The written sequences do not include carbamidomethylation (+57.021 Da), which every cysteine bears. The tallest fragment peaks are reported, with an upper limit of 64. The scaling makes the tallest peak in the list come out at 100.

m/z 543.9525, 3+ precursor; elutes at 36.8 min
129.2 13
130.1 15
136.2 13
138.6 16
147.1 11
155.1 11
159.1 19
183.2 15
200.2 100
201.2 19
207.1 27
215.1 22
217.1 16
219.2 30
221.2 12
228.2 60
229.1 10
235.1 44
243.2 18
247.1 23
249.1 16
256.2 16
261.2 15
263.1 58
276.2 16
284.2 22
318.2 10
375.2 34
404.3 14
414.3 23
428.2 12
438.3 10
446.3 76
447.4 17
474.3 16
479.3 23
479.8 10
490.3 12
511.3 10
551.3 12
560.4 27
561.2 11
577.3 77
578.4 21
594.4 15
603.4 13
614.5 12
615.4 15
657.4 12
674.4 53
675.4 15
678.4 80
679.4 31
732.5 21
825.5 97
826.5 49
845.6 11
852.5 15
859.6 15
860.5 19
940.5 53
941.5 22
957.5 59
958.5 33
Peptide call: NIFVAQPWNGLENK
ID confidence: 0.99
PTMs: none | Formula: C75H112N20O21 | Theoretical neutral mass: 1628.8311 Da | Mass error: +2.8 ppm | Share of listed intensity explained: 35% | Bonds covered: 9 of 13 | Protein match: Copper-containing nitrite reductase (Nmar_1667, A9A1P8) | Species: Nitrosopumilus maritimus | Neutral mass: 1628.836 Da | Order not fixed by the main ion series: N1-I2, A5-Q6, G10-E12
Identified fragments: 200.2 -> a2; 446.3 -> a4; 228.2 -> b2; 957.5 -> y8; 674.4 -> y6; 375.2 -> b3; 958.5 -> y8 isotope; 560.4 -> y5; 860.5 -> y7; 159.1 -> immonium W; 243.2 -> y2-H2O; 474.3 -> b4; 261.2 -> y2; 675.4 -> y6 isotope; 129.2 -> y1-H2O; 657.4 -> y6-NH3; 561.2 -> y5 isotope; 147.1 -> y1

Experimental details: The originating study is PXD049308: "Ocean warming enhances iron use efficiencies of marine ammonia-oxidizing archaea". Organism: Nitrosopumilus maritimus SCM1. Sample conditions: strain: SCM1; material: whole cells; medium: trace metal clean medium with 1 mM ammonia. Enzyme used for proteolysis: trypsin. The data come from Orbitrap Fusion. Fragment masses are of low resolution, good to about 0.5 m/z.